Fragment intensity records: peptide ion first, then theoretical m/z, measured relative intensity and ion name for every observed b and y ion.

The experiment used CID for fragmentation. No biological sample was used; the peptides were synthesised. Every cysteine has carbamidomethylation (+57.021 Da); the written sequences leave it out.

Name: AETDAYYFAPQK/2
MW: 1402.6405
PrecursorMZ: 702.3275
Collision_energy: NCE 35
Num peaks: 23
201.087 20 b2
275.171 20 y2
302.135 50 b3
372.224 759 y3
377.200 20 y6(2+)
417.162 70 b4
443.261 999 y4
488.199 200 b5
551.764 30 y9(2+)
590.330 559 y5
602.288 280 y10(2+)
651.262 400 b6
666.809 60 y11(2+)
753.393 869 y6
814.325 250 b7
916.456 769 y7
961.394 639 b8
987.493 230 y8
1032.431 759 b9
1102.520 160 y9
1129.484 20 b10
1203.568 260 y10
1257.542 90 b11

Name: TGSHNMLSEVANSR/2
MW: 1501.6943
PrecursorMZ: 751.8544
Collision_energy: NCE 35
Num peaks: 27
262.151 30 y2
376.194 120 y3
383.167 160 b4
447.231 340 y4
479.208 40 b9(2+)
497.210 240 b5
528.743 20 b10(2+)
546.299 370 y5
621.283 60 b12(2+)
628.251 370 b6
629.304 799 y11(2+)
664.799 50 b13(2+)
672.820 310 y12(2+)
675.342 320 y6
701.331 110 y13(2+)
741.335 250 b7
762.374 999 y7
828.367 90 b8
875.458 999 y8
957.409 160 b9
1006.499 679 y9
1056.478 260 b10
1120.542 809 y10
1127.515 130 b11
1241.558 70 b12
1257.600 30 y11
1328.590 40 b13

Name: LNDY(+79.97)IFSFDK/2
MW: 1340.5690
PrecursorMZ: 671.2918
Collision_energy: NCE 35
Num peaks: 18
228.134 140 b2
262.140 100 y2
343.161 120 b3
409.208 210 y3
496.240 669 y4
557.728 60 y8(2+)
586.191 270 b4
614.750 400 y9(2+)
643.309 769 y5
699.275 150 b5
756.393 360 y6
846.343 150 b6
933.375 40 b7
999.422 360 y7
1080.444 50 b8
1114.449 999 y8
1195.471 90 b9
1228.492 130 y9

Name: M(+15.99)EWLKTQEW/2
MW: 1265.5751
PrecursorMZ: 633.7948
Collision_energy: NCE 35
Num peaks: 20
205.097 456 y1
277.085 152 b2
334.140 109 y2
402.716 109 y6(2+)
403.199 65 b6(2+)
462.198 65 y3
463.165 478 b3
467.229 65 b7(2+)
531.750 608 b8(2+)
560.277 174 y8(2+)
563.246 152 y4
576.249 521 b4
691.341 434 y5
704.344 87 b5
804.425 456 y6
805.391 195 b6
933.450 434 b7
990.504 326 y7
1062.492 999 b8
1119.547 43 y8

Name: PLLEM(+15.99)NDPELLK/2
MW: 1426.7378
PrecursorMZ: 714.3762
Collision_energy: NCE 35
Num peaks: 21
211.144 46 b2
260.197 70 y2
324.228 58 b3
373.281 81 y3
453.271 128 b4
488.244 58 y8(2+)
502.324 35 y4
552.766 35 y9(2+)
599.376 999 y5
600.306 314 b5
609.308 139 y10(2+)
665.850 70 y11(2+)
828.446 105 y7
829.376 848 b7
926.429 23 b8
975.482 209 y8
1055.471 163 b9
1104.524 186 y9
1168.555 163 b10
1217.608 197 y10
1281.640 151 b11

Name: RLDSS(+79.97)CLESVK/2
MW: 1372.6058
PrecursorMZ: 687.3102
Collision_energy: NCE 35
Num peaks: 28
246.181 240 y2
270.192 350 b2
288.174 80 y5(2+)
320.129 40 b5(2+)
333.213 519 y3
368.189 140 y6(2+)
385.219 999 b3
400.144 50 b6(2+)
456.686 70 b7(2+)
462.256 320 y4
472.251 380 b4
495.204 130 y8(2+)
521.207 50 b8(2+)
552.718 110 y9(2+)
564.723 30 b9(2+)
575.340 210 y5
609.260 50 y10(2+)
639.250 559 b5
735.371 599 y6
799.280 150 b6
902.369 310 y7
912.365 400 b7
989.401 360 y8
1041.407 689 b8
1104.428 170 y9
1128.439 40 b9
1217.512 140 y10
1227.508 240 b10

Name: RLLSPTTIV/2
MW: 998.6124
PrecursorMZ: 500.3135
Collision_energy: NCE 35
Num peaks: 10
231.170 30 y2
383.277 30 b3
385.232 40 b7(2+)
433.266 999 y4
441.774 589 b8(2+)
470.309 30 b4
530.318 20 y5
668.409 10 b6
769.457 110 b7
882.541 50 b8

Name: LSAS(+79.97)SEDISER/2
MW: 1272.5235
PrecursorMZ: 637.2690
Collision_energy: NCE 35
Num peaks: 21
201.123 70 b2
272.160 110 b3
304.162 100 y2
374.677 10 y6(2+)
391.194 999 y3
439.159 70 b4
504.278 470 y4
526.191 20 b5
537.211 220 y9(2+)
580.727 250 y10(2+)
619.305 649 y5
655.233 50 b6
748.347 260 y6
770.260 180 b7
835.379 370 y7
883.344 80 b8
970.377 30 b9
1002.378 230 y8
1073.415 230 y9
1099.419 40 b10
1160.447 50 y10

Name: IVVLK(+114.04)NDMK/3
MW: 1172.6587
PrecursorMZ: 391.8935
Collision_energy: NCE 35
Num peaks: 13
147.113 10 y1
213.160 160 b2
278.153 100 y2
312.228 30 b3
334.229 20 b5(2+)
375.184 60 y5(2+)
425.312 20 b4
431.726 90 y6(2+)
448.764 60 b7(2+)
481.260 999 y7(2+)
507.223 30 y4
530.795 160 y8(2+)
749.361 30 y5

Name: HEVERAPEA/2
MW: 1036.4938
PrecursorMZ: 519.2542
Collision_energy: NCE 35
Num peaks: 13
267.109 450 b2
316.150 120 y3
366.177 70 b3
387.187 40 y4
410.209 30 b7(2+)
474.730 529 b8(2+)
495.220 50 b4
543.289 80 y5
651.321 50 b5
672.331 240 y6
722.358 110 b6
771.400 999 y7
900.442 440 y8